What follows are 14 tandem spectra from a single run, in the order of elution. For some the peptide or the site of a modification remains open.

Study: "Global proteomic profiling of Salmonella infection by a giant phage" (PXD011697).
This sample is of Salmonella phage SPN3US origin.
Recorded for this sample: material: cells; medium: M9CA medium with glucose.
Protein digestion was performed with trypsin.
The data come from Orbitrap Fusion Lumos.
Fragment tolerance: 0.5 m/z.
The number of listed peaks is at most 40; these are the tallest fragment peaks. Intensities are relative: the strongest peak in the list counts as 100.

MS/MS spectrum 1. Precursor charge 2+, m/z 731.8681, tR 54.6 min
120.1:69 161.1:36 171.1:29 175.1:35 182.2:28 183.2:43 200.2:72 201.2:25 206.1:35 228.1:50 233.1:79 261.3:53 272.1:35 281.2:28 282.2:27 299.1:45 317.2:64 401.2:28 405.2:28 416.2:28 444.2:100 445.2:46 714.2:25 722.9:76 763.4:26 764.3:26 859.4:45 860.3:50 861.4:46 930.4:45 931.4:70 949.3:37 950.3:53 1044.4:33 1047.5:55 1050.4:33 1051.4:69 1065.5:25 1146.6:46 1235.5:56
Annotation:
120.1  immonium F
171.1  b2
175.1  y1
228.1  y2-H2O
299.1  y3-H2O
317.2  y3
722.9  p-H2O²⁺
861.4  y9
930.4  b10
1065.5  y11
1146.6  b12
Assignment: VAVQGFGN(+0.98)VGSEAAR (uncertain, 45%); else VAQVGFGN(+0.98)VGSEAAR (outside chance, 10%); else another sequence or form (uncertain, 45%)

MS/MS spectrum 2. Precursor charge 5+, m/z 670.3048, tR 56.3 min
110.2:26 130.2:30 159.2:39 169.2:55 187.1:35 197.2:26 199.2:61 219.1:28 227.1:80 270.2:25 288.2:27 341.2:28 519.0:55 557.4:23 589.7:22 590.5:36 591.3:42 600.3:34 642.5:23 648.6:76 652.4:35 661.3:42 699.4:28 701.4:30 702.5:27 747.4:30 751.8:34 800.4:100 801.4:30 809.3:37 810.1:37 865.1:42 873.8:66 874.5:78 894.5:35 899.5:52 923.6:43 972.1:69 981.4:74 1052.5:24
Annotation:
110.2  immonium H
159.2  immonium W
219.1  b2
519.0  y9²⁺
589.7  b10²⁺
591.3  b5
600.3  y10²⁺
642.5  y17-H2O³⁺
648.6  y17³⁺
699.4  y6
701.4  y12²⁺ or b6-H2O
800.4  y7
801.4  y7 isotope
809.3  y14²⁺
873.8  y15²⁺
899.5  y8
923.6  y16²⁺
972.1  y17²⁺
Assignment: M(+15.99)AEENKWTATPEPVEDTSDYHVTTSQHAR via the M+1 peak (probable, 90%)
Chemical formula: C141H212N40O53S | Monoisotopic mass: 3345.4844 Da | Intensity explained: 48%

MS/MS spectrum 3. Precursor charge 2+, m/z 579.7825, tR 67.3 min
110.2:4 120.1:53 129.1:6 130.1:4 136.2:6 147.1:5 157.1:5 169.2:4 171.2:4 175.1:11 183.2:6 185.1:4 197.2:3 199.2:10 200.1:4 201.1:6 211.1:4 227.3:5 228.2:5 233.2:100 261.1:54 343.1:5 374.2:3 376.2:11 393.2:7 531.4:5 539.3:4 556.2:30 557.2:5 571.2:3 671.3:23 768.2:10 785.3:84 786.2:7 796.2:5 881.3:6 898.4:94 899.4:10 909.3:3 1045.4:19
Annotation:
120.1  immonium F
136.2  immonium Y
157.1  y1-H2O
175.1  y1
233.2  a2
261.1  b2
374.2  b3
376.2  y2-NH3
393.2  y2
539.3  y3-NH3
556.2  y3
557.2  y3 isotope
671.3  y4
768.2  y5-NH3
785.3  y5
786.2  y5 isotope
881.3  y6-NH3
898.4  y6
899.4  y6 isotope
1045.4  y7
Assignment: LFINDYW(+31.99)R (probable, 90%)
Chemical formula: C55H75N13O15 | Monoisotopic mass: 1157.5506 Da | Error: -0.1 ppm | Intensity explained: 85%

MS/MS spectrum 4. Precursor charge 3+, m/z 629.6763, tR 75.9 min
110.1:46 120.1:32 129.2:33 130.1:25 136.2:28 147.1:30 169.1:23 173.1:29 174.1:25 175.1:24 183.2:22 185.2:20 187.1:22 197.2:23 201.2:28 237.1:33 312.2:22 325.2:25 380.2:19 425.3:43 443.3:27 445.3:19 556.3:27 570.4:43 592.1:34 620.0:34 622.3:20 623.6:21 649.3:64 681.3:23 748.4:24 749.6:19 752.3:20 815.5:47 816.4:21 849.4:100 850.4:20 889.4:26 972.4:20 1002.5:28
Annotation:
110.1  immonium H
129.2  y1-H2O
136.2  immonium Y
147.1  y1
169.1  a2
197.2  b2
325.2  b3 or y5²⁺
443.3  y7²⁺
445.3  b8²⁺
570.4  b10²⁺
620.0  b11²⁺
623.6  p-H2O³⁺
649.3  y5
748.4  y6
889.4  b8
1002.5  b9
Assignment: (+26.02)-IGQAHDIQIHVPYLEK (probable, 85%); else another sequence or form (outside chance, 15%)
Monoisotopic mass: 1886.0050 Da | Error: +1.1 ppm | Intensity explained: 42%

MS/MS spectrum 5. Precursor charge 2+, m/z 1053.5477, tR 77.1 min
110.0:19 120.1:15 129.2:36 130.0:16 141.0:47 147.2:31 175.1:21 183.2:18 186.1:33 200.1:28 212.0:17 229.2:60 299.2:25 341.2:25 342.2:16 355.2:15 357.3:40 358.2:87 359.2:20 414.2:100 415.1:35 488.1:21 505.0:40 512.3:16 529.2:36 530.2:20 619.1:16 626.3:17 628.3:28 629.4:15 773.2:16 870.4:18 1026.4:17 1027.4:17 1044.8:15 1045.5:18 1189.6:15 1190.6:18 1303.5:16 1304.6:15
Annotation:
120.1  immonium F
129.2  y1-H2O
147.2  y1
212.0  b2-NH3
229.2  b2
341.2  b3-NH3
357.3  y3
358.2  b3
359.2  b3 isotope
414.2  y4
415.1  y4 isotope
488.1  b4-NH3
505.0  b4
512.3  y5-NH3
529.2  y5
628.3  y6
629.4  y6 isotope
870.4  y8
1026.4  y10
1044.8  p-H2O²⁺
1189.6  y11
1303.5  y12
1304.6  y12 isotope
Assignment: NNEFLK(+57.02)NYGVEIVDGPLK (favoured, 75%); else another sequence or form (outside chance, 25%)

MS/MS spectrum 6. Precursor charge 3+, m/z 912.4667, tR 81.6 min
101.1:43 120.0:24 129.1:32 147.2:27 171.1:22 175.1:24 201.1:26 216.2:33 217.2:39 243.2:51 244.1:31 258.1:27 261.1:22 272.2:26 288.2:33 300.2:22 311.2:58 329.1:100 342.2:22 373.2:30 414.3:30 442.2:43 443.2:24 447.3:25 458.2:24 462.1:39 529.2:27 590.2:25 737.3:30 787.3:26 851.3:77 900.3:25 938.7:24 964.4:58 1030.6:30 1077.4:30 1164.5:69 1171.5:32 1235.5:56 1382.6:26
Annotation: none
Assignment: no confident match

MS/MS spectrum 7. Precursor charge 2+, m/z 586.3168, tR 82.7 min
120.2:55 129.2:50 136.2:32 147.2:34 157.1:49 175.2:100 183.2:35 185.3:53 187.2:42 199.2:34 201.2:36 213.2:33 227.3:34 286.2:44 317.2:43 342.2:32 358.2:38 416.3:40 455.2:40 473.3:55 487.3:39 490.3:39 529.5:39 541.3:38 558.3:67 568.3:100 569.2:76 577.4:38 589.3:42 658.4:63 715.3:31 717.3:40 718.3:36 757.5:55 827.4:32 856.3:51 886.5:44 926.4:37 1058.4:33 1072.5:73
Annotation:
157.1  y1-H2O
175.2  y1
187.2  b2
342.2  y3-H2O
577.4  p-H2O²⁺
926.4  b8
Assignment: ADAERLRNAR (outside chance, 15%); else (+26.02)-QMEGIAAAKAR (outside chance, 10%); else another sequence or form (favoured, 75%)

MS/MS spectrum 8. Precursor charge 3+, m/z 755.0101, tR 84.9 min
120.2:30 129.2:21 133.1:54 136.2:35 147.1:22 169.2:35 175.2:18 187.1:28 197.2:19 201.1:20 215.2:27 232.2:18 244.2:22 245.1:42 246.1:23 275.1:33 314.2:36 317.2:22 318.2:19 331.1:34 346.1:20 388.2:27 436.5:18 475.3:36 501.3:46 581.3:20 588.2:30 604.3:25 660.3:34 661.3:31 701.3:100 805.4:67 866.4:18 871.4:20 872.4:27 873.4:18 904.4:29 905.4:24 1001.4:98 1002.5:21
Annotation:
133.1  a1
147.1  y1
232.2  a2
275.1  y2
331.1  b3
388.2  y3
475.3  y4
501.3  y9²⁺
581.3  y10²⁺
588.2  b5
701.3  b6
805.4  y7
904.4  y8
1001.4  y9
Assignment: C(+57.02)VAC(+57.02)N(-17.03)LC(+57.02)AVAC(+57.02)PVGC(+57.02)ISLQK (favoured, 70%); else another sequence or form (outside chance, 30%)

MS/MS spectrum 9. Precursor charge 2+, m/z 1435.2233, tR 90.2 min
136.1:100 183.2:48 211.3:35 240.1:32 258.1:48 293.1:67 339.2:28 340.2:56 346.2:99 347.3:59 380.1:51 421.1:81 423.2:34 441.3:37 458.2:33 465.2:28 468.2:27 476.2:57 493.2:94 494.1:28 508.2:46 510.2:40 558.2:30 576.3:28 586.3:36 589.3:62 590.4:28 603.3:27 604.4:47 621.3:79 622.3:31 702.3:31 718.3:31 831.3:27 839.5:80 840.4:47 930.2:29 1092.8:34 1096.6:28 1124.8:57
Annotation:
136.1  immonium Y
183.2  b2-H2O
346.2  b3-H2O
465.2  a4
476.2  y4
493.2  b4
494.1  b4 isotope
589.3  y5
590.4  y5 isotope
603.3  b5-H2O
621.3  b5
622.3  b5 isotope
702.3  y6
718.3  b6
831.3  b7
839.5  y7
840.4  y7 isotope
1096.6  y10
1124.8  y20²⁺
Assignment: LSYEQPIETYSTNVM(+15.99)GTVHLLETVK via the M+1 peak (probable, 90%)
Chemical formula: C127H202N30O43S | Monoisotopic mass: 2867.4263 Da | Intensity explained: 53%

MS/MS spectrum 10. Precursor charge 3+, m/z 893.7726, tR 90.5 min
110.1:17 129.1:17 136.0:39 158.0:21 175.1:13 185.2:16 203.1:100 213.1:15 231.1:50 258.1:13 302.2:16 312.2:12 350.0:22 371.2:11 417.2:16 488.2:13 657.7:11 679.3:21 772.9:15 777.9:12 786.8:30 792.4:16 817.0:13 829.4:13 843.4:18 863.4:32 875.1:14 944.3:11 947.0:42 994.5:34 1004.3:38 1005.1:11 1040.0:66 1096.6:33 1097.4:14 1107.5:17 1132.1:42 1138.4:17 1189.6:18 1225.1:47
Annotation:
110.1  immonium H
136.0  immonium Y
158.0  y1-NH3
175.1  y1
203.1  a2
213.1  b2-H2O
231.1  b2
302.2  b3
417.2  b4
488.2  b5
679.3  y6
777.9  b14-H2O²⁺
786.8  b14²⁺
792.4  y7
817.0  b22³⁺ or y22³⁺
843.4  b15²⁺
863.4  y8
944.3  b17²⁺
947.0  y16²⁺
994.5  y9
1004.3  y17²⁺
1040.0  y18²⁺
1096.6  y19²⁺
1107.5  y10
1132.1  y20²⁺
1189.6  y21²⁺ or b21²⁺
1225.1  y22²⁺
Assignment: MVADALADFSREEHLMALNYVAGR (secure, 99%)
Chemical formula: C116H183N33O36S2 | Monoisotopic mass: 2678.2945 Da | Error: +0.6 ppm | Intensity explained: 81% | Termini: one end was not made by the enzyme

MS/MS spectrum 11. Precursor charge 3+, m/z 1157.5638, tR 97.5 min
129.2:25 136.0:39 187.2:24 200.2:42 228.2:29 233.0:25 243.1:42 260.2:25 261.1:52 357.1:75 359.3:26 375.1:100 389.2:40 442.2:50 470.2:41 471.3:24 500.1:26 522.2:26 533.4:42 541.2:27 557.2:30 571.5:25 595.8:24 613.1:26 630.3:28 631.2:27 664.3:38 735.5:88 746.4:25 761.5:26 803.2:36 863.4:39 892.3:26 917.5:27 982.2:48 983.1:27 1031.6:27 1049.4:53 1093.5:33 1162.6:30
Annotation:
129.2  y1-H2O
136.0  immonium Y
187.2  y3²⁺
260.2  y2
533.4  b5
630.3  y5
917.5  y8
982.2  y16²⁺ or b17²⁺
1162.6  b20²⁺
Assignment: AYVQAN(+0.98)GHVINQDPYQYFTITESAEQELIK (uncertain, 55%); else another sequence or form (uncertain, 45%)

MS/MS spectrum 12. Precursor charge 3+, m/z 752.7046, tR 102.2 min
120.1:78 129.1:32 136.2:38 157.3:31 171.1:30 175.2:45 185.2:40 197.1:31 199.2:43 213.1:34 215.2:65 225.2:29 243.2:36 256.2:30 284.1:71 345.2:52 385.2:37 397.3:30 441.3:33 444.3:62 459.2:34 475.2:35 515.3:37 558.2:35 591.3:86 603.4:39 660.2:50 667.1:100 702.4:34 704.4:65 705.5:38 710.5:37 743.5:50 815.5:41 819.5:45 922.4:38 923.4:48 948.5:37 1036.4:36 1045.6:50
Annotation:
120.1  immonium F
175.2  y1
215.2  a2
225.2  b2-H2O
243.2  b2
345.2  y3
444.3  y4
459.2  b4-H2O
558.2  b5-H2O
591.3  y5
667.1  y12²⁺
704.4  y6
705.5  y6 isotope
710.5  y13²⁺
819.5  y7
923.4  b8
948.5  y8
Assignment: ELSM(+15.99)VLFSPDGDEDLFVGLR via the M+1 peak (secure, 99%)
Chemical formula: C100H155N23O34S | Monoisotopic mass: 2254.0828 Da | Intensity explained: 50% | Protein: Uncharacterized protein (SPN3US_0047, G5DEE0) | Organism: Salmonella phage

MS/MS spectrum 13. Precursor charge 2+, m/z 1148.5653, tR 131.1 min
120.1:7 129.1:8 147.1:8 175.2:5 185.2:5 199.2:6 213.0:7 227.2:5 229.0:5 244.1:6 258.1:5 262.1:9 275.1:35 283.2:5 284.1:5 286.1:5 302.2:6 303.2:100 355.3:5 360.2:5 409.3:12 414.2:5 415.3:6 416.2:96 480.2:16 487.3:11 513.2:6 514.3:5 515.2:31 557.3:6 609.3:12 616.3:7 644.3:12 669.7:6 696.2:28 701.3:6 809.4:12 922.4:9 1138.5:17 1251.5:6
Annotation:
120.1  immonium F
129.1  y1-H2O
147.1  y1
244.1  y2-H2O
262.1  y2
275.1  a2
303.2  b2
409.3  y3
416.2  b3
480.2  y4
487.3  a4
515.2  b4
609.3  y5
616.3  a5
644.3  b5
696.2  y6
701.3  b6
809.4  y7
922.4  y8
1138.5  y10
1251.5  y11
Assignment: (+26.02)-FELVEGTDQITDLLSEAFDK (probable, 90%)
Monoisotopic mass: 2295.1158 Da | Error: +0.1 ppm | Intensity explained: 81% | Protein: Uncharacterized protein (SPN3US_0212, G5DEV5) | Organism: Salmonella phage

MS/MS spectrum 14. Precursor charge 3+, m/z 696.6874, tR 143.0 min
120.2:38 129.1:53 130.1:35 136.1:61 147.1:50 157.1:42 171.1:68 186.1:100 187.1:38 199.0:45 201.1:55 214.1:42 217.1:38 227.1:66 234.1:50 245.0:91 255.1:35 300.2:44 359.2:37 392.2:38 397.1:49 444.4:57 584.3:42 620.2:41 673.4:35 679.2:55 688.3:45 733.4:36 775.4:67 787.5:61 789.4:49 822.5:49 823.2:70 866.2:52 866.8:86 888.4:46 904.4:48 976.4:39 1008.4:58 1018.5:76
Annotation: none
Assignment: unidentified